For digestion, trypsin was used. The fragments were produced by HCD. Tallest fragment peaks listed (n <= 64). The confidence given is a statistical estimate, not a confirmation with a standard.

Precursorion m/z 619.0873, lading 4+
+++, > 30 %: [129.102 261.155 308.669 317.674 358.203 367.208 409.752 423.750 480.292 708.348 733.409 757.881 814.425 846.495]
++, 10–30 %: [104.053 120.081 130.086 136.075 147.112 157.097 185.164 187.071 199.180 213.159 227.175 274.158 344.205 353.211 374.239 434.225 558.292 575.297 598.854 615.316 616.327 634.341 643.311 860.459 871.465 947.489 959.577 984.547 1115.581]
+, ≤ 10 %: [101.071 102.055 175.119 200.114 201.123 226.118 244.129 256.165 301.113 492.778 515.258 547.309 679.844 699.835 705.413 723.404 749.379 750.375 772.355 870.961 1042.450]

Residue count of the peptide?
Peptide length = 22 residues.

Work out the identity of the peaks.
147.112 = y1 +K; 261.155 = y2 +N; 374.239 = y3 +L; 723.404 = y6 +SYV; 860.459 = y7 +H; 947.489 = y8 +S; 1115.581 = y10 +PA; 558.292 = y10^2; 615.316 = y11^2 +N; 708.348 = y13^2 +GE; 757.881 = y14^2 +V; 814.425 = y15^2 +L; 870.961 = y16^2 +I; 200.114 = b1 +(carb)-R; 434.225 = b3 +PH; 547.309 = b4 +L; 274.158 = b4^2; 634.341 = b5 +S; 317.674 = b5^2; 733.409 = b6 +V; 367.208 = b6^2; 846.495 = b7 +I; 423.750 = b7^2; 959.577 = b8 +L; 480.292 = b8^2; 129.102 = y1-H2O; 130.086 = y1-NH3; 244.129 = y2-NH3; 699.835 = y13-NH3^2; 616.327 = b5-H2O; 308.669 = b5-H2O^2; 358.203 = b6-H2O^2; 705.413 = a6; 157.097 = internal VG; 185.164 = internal VI-CO; 187.071 = internal GE; 199.180 = internal IL-CO; 201.123 = internal LS; 213.159 = internal VI; 227.175 = internal IL; 301.113 = internal GEN; 102.055 = imm. E; 136.075 = imm. Y; 871.465 = y16^2 isotope

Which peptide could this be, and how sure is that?
(carb)-RPHLSVILVGENPASHSYVLNK - firm